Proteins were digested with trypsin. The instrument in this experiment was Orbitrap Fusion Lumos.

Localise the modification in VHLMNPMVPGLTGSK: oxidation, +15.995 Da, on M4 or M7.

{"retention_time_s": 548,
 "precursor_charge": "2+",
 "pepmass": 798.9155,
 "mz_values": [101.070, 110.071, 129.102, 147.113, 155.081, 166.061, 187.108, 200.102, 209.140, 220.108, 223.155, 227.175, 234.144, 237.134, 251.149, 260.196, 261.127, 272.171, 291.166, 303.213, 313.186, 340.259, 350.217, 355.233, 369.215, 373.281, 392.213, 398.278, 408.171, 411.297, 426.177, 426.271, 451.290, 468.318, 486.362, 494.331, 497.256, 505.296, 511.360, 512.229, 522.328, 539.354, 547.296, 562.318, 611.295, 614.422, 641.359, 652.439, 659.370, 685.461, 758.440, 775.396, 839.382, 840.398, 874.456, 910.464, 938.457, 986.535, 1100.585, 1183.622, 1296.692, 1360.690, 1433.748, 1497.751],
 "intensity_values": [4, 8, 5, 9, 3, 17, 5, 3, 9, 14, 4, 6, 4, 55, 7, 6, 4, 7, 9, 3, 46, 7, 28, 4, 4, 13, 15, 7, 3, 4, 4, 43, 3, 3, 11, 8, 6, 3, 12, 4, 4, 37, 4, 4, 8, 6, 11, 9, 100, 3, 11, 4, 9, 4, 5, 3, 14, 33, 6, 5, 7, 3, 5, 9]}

The modification is placed on M4, which gives VHLM(+15.99)NPMVPGLTGSK. What is seen for b4 at 497.256, b5 at 611.295 and y10 at 986.535 fits M4 and does not fit M7.

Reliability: high
Fragment ions:
  110.071 immonium H
  129.102 y1-18
  147.113 y1
  155.081 PG internal
  209.140 a2
  223.155 HL-28 internal
  234.144 y2
  237.134 b2
  251.149 HL internal
  261.127 LM(+15.99) internal
  291.166 y3
  350.217 b3
  369.215 PGLT internal
  392.213 y4
  497.256 b4
  505.296 y5
  512.229 HLM(+15.99)N internal
  547.296 b5-64
  562.318 y6
  611.295 b5
  641.359 y7-18
  659.370 y7
  758.440 y8
  839.382 b7
  874.456 b8-64
  910.464 a8
  938.457 b8
  986.535 y10
  1296.692 y13-64
  1360.690 y13
  1433.748 y14-64
  1497.751 y14